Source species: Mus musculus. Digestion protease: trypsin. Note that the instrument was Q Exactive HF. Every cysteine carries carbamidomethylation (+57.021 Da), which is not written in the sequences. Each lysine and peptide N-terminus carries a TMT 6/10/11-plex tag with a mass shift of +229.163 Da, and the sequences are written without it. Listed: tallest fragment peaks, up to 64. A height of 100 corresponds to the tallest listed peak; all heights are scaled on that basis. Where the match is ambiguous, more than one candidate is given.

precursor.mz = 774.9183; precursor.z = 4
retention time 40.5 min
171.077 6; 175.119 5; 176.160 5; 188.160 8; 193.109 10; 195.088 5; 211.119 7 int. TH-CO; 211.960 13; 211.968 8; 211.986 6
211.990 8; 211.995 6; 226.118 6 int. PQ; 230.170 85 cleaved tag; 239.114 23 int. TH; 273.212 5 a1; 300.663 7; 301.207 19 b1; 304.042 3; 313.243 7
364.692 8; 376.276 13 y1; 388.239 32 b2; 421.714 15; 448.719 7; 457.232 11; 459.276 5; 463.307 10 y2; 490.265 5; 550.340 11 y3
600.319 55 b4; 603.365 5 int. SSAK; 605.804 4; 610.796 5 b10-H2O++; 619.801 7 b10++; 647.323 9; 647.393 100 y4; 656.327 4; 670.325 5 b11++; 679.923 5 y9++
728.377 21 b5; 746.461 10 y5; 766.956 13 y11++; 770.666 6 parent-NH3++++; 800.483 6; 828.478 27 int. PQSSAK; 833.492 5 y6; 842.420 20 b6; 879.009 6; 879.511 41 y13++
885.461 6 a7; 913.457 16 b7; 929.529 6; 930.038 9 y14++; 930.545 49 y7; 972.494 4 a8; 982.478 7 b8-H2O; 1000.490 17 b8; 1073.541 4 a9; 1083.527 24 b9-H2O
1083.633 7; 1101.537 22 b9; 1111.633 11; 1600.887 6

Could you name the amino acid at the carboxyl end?
Lysine, i.e. K.

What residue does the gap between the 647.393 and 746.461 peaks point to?
A gap of 99.068 fits valine (V), residue mass 99.068.

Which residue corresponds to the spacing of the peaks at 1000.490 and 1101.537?
The difference is 101.047, which corresponds to threonine (T), residue mass 101.048.

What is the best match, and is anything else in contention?
ASPDQNASTHTPQSSAKPSVPSSK
Probability correct: 99%

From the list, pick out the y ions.
y1, y2, y3, y4, y5, y6, y7, y9, y11, y13 and y14.

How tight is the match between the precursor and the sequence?
Since the calculated m/z is 774.9187, the error works out to -0.5 ppm.

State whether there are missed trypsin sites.
There are none.